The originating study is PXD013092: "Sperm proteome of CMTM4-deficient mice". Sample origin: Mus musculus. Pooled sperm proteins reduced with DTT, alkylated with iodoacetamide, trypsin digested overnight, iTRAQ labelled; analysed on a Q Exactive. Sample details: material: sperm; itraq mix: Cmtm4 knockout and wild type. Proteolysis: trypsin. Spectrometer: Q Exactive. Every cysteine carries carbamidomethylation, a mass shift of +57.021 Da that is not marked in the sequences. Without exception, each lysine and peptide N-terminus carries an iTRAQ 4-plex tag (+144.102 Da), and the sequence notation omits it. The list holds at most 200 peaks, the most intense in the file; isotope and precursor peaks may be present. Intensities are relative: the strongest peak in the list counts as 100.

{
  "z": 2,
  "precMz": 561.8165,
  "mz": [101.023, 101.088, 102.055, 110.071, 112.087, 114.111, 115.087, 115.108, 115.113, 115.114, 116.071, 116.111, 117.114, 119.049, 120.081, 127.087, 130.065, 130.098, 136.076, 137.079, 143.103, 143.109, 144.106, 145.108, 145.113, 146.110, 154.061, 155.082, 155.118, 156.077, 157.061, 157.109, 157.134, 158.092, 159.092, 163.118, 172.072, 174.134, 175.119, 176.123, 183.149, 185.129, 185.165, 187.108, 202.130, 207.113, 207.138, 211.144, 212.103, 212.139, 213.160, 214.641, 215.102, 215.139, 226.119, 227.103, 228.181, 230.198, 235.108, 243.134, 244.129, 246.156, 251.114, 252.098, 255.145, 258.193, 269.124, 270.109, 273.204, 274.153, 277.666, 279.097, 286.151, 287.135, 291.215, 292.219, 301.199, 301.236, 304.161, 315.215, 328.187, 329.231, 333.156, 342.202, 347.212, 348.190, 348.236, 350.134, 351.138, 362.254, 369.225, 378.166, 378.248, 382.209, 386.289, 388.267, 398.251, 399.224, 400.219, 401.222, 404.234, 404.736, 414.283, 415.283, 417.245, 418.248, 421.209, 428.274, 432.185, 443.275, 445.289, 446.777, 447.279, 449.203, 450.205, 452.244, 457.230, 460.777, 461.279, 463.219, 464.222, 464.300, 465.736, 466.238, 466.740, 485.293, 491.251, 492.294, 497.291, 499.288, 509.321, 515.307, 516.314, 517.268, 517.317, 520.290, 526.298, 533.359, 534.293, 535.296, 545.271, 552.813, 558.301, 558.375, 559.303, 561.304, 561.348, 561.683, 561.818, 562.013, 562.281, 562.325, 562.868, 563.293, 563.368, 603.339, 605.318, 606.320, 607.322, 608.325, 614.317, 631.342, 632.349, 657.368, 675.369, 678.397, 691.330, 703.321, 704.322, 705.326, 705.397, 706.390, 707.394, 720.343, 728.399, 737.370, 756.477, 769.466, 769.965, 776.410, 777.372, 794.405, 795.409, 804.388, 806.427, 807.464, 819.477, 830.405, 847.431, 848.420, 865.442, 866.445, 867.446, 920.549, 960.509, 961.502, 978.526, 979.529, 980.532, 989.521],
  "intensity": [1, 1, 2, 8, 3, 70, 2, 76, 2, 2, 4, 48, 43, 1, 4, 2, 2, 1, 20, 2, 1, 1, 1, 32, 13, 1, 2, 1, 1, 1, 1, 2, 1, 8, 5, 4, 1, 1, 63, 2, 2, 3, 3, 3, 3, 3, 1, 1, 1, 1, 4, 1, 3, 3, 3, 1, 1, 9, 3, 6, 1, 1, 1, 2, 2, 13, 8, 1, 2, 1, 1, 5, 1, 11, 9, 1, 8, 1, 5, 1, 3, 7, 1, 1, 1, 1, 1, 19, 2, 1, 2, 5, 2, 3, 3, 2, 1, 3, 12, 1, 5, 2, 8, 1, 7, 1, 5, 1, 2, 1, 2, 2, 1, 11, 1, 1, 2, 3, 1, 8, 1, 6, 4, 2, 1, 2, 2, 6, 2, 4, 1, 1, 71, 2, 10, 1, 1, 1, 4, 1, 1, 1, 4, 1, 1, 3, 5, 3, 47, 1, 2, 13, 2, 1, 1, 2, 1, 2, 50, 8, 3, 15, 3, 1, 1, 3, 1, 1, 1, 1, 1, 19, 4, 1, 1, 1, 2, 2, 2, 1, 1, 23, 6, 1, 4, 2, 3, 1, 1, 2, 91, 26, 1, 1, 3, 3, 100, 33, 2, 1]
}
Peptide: IAYDVLER
ID confidence: 0.99
Also possible: n/a
PTMs: only the fixed ones
Formula: C48[13C]3H83N12[15N]O15
Precursor mass error: -1.6 ppm
Backbone bonds with an ion: 7 of 7
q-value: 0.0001
Protein match: Glutathione S-transferase Mu 7 (Gstm7, Q80W21)
Position in protein: 159-166
Organism: Mus musculus
Precursor neutral mass: 1121.618 Da
Order taken from the database: none
Peak assignments:
ion	m/z
y1	175.119
y2	304.161
y3	417.245
y4	516.314
y5	631.342
y6	794.405
y7	865.442
b1	258.193
b2	329.231
b3	492.294
b4	607.322
b5	706.390
b6	819.477
y1-18	157.109
y1-17	158.092
y2-18	286.151
y2-17	287.135
y3-17	400.219
y4-17	499.288
y5-17	614.317
y6-17	777.372
y7-18	847.431
y7-17	848.420
a1	230.198
a2	301.236
a3	464.300
a5	678.397
prec-18^2	552.813
prec^2	561.818
internal-VL-28	185.165
internal-DV-28	187.108
internal-AY-28	207.113
internal-VL	213.160
internal-DV	215.102
internal-LE-28	215.139
internal-AY	235.108
internal-LE	243.134
internal-YD	279.097
internal-DVL	328.187
internal-VLE	342.202
internal-AYD	350.134
internal-YDV	378.166
internal-AYDV	449.203
internal-DVLE	457.230
internal-YDVL	491.251
immonium E	102.055
immonium R-17	112.087
immonium Y	136.076
whole tag	145.108
tag reporter	114.111
tag reporter	115.108
tag reporter	115.113
tag reporter	115.114
tag reporter	116.111
tag reporter	117.114
immonium Y isotope	137.079
whole tag isotope	146.110
y1 isotope	176.123
internal-AYD isotope	351.138
y3-17 isotope	401.222
y3 isotope	418.248
internal-AYDV isotope	450.205
y4 isotope	517.317
prec^2 isotope	562.325
b4 isotope	608.325
y5 isotope	632.349
b5 isotope	707.394
y6 isotope	795.409
y7 isotope	866.445
y7 2nd isotope	867.446